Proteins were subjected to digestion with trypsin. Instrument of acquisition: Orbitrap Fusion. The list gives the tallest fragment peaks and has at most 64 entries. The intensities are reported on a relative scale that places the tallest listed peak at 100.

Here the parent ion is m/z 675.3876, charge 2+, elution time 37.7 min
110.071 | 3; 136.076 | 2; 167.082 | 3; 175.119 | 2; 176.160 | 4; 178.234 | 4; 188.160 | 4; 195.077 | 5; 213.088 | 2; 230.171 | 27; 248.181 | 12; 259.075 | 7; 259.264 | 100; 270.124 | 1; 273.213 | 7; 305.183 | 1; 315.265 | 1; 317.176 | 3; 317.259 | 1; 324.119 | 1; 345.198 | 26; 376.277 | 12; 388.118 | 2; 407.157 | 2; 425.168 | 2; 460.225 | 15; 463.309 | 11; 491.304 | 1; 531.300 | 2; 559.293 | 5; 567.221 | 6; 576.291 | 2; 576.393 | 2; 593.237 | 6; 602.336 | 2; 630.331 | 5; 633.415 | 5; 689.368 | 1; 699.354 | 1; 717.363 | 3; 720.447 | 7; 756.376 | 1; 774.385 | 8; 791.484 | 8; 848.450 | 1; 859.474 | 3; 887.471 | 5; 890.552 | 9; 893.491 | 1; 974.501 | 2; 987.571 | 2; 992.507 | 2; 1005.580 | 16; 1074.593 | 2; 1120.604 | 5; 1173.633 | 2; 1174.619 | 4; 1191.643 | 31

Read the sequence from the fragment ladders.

At charge 2+, a precursor m/z of 675.3876 gives a neutral mass of 1348.761 Da.

Reading from the C-terminal end, the y series starts at water plus a proton (19.018):
y1 376.277: +357.259 = K(+229.16)
y2 463.309: +87.032 = S
y3 576.393: +113.084 = L/I
y4 633.415: +57.022 = G
y5 720.447: +87.032 = S
y6 791.484: +71.037 = A
y7 890.552: +99.068 = V
y8 1005.580: +115.028 = D
Final y -> MH+: 344.19 = perhaps D, after taking off the terminal +229.16

b ladder, starting at 1.007 for a proton, read from the N-terminus:
b1 345.198: +344.191 = perhaps D, after taking off the terminal +229.16
b2 460.225: +115.027 = D
b3 559.293: +99.068 = V
b4 630.331: +71.038 = A
b5 717.363: +87.032 = S
b6 774.385: +57.022 = G
b7 887.471: +113.086 = L/I
b8 974.501: +87.030 = S
From the last b ion up to MH+ less water: 357.26 = K(+229.16)

Combined: {344.191}DVASGLSK(+229.16). These steps give only the mass of each gap. Each L may be isoleucine.

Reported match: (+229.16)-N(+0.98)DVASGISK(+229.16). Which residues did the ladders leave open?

Gap 344.191 -> (+229.16)-N(+0.98) (344.190)
Total: 1348.760 Da calculated, 1348.761 Da from the precursor.

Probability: 99%
Ions assigned: 230.171 [tag ion], 345.198 [b1], 376.277 [y1], 460.225 [b2], 463.309 [y2], 531.300 [a3], 559.293 [b3], 576.393 [y3], 602.336 [a4], 630.331 [b4], 633.415 [y4], 689.368 [a5], 699.354 [b5-18], 717.363 [b5], 720.447 [y5], 756.376 [b6-18], 774.385 [b6], 791.484 [y6], 859.474 [a7], 887.471 [b7], 890.552 [y7], 974.501 [b8], 987.571 [y8-18], 1005.580 [y8]